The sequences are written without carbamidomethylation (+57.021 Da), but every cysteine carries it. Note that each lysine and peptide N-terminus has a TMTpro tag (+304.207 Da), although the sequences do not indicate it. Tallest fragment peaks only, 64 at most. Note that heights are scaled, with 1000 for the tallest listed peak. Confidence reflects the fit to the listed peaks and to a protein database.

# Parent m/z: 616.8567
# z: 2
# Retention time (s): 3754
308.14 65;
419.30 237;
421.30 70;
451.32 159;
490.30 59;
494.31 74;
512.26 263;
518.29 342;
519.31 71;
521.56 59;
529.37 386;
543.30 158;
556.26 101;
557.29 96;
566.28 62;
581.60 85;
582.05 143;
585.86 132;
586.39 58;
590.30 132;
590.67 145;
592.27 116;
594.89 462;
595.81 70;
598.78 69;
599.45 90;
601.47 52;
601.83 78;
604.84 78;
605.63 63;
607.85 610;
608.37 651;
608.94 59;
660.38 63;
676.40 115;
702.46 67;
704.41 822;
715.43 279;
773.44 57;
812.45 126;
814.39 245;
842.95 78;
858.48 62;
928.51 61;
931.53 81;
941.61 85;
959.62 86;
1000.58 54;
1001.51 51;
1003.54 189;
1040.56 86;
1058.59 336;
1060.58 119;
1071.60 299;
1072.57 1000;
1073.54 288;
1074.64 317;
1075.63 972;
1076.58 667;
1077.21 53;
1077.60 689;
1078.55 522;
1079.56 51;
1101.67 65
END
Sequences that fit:
- NVWPGTVR: 0.99
Modifications: only the fixed ones
Molecular formula: C50[13C]7H90N14[15N]2O14
Precursor mass error: -0.8 ppm
Explained intensity: 32%
Order not shown by the fragments: P4-G5
Assigned peaks:
419.30,b1
490.30,a2
512.26,y5-NH3
518.29,b2
519.31,b2 iso1
529.37,y5
607.85,parent-H2O++
676.40,a3
704.41,b3
715.43,y6
773.44,a4
814.39,y7
858.48,b5
931.53,a6
941.61,b6-H2O
959.62,b6
1040.56,b7-H2O
1058.59,b7

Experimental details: Biological source: Streptomyces formicae. Sample details: material: whole-cell biomass; medium: SFM agar; time: 5 days growth. Proteolysis: trypsin. Which instrument and fragmentation? Orbitrap Eclipse and CID. Low-resolution MS/MS; allow 0.5 m/z on fragment masses.